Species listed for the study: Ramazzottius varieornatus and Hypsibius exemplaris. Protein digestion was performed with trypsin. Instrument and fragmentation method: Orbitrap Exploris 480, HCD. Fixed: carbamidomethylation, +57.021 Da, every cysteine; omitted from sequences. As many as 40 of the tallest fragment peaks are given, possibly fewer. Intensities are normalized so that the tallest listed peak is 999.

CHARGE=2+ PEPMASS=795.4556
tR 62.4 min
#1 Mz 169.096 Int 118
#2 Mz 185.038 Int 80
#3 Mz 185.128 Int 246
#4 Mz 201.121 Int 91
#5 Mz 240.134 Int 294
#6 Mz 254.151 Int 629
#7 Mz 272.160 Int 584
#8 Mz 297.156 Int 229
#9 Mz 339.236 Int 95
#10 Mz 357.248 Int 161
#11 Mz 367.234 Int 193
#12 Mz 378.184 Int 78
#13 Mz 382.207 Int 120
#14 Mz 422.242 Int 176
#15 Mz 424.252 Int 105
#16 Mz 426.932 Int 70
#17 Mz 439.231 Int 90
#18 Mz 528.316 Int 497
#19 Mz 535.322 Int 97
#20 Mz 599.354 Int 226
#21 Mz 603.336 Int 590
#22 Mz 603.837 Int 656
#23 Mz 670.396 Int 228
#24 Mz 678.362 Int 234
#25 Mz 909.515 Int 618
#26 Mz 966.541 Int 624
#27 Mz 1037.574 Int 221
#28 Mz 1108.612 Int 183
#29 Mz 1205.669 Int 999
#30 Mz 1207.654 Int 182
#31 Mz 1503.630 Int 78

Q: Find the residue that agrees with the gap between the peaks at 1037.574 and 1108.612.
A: The spacing of 71.038 matches alanine (A), whose residue mass is 71.037.

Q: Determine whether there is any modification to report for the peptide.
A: None to report.

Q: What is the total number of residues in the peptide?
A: 19 residues long.

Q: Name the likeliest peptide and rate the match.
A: LASLPAAGPAAAAPAAAAK
Conf.: 99%

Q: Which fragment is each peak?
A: 169.096 [int(PA)] | 185.128 [b2] | 201.121 [y2-NH3] | 240.134 [int(PAA)] | 254.151 [b3-H2O] | 272.160 [b3] | 297.156 [int(PAAG)] | 367.234 [b4-H2O] | 382.207 [int(PAAAA)] | 528.316 [y6] | 535.322 [b6-H2O] | 599.354 [y7] | 603.336 [y15 2+] | 603.837 [y15 2+ isotope] | 670.396 [y8] | 909.515 [y11] | 966.541 [y12] | 1037.574 [y13] | 1108.612 [y14] | 1205.669 [y15]

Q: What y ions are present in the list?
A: y6, y7, y8, y11, y12, y13, y14 and y15.

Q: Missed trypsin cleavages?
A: None were missed.

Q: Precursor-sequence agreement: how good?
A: We calculate m/z 795.4541, so the error is +1.9 ppm.

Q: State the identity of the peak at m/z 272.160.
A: At m/z 272.160: b3, corresponding to the first 3 residues (LAS), charge 1+.